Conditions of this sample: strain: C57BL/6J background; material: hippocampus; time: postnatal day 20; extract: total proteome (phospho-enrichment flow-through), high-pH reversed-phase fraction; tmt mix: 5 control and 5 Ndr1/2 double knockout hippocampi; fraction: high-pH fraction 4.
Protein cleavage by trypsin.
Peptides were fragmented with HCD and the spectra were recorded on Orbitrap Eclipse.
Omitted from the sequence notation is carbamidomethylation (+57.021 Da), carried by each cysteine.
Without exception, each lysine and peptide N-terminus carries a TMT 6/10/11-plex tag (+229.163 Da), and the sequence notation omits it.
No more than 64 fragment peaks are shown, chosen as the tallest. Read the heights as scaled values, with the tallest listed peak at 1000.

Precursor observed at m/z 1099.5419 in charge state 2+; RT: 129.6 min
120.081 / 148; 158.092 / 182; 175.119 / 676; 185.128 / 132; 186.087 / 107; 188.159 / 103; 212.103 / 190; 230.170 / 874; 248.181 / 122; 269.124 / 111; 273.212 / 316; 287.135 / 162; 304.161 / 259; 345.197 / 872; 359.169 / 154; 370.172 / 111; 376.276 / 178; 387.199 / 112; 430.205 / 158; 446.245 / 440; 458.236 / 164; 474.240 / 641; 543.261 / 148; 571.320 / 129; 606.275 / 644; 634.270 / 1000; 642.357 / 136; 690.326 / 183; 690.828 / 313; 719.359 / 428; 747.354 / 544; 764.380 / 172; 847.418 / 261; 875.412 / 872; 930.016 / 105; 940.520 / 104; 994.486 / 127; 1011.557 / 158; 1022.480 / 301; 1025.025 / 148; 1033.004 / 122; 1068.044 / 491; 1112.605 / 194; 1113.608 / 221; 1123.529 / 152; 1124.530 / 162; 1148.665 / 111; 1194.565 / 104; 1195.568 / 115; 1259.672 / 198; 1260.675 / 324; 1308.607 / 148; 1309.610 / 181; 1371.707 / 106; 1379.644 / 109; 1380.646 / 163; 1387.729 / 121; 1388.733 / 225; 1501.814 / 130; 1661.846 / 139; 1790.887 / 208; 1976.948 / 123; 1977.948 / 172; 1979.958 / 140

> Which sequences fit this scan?
DECLQFTANALALAM[Oxidation]ER
Chance of being right: 99%
Not ruled out: nothing close

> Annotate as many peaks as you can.
y1 (175.12), y2 (304.16), b1 (345.20), b2 (474.24), b3 (634.27), b4 (747.35), b5 (875.41), b6 (1022.48), b7 (1123.53), b8 (1194.57), b9 (1308.61), b10 (1379.64), y1-NH3 (158.09), y2-NH3 (287.14), y3-CH4SO (387.20), y4-CH4SO (458.24), y5-CH4SO (571.32), y6-CH4SO (642.36), y9-CH4SO (940.52), y10-CH4SO (1011.56), y11-CH4SO (1112.61), y12-CH4SO (1259.67), y13-CH4SO (1387.73), a2 (446.25), a3 (606.28), a4 (719.36), a5 (847.42), a6 (994.49), internal-AL (185.13), internal-AN (186.09), imm(F) (120.08), cleaved tag (230.17), y11-CH4SO iso1 (1113.61), b7 iso1 (1124.53), b8 iso1 (1195.57), b9 iso1 (1309.61), b10 iso1 (1380.65)

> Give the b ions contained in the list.
b1, b2, b3, b4, b5, b6, b7, b8, b9 and b10.

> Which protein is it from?
Proteasome subunit beta type-6 (Psmb6, Q60692), residues 183 to 199.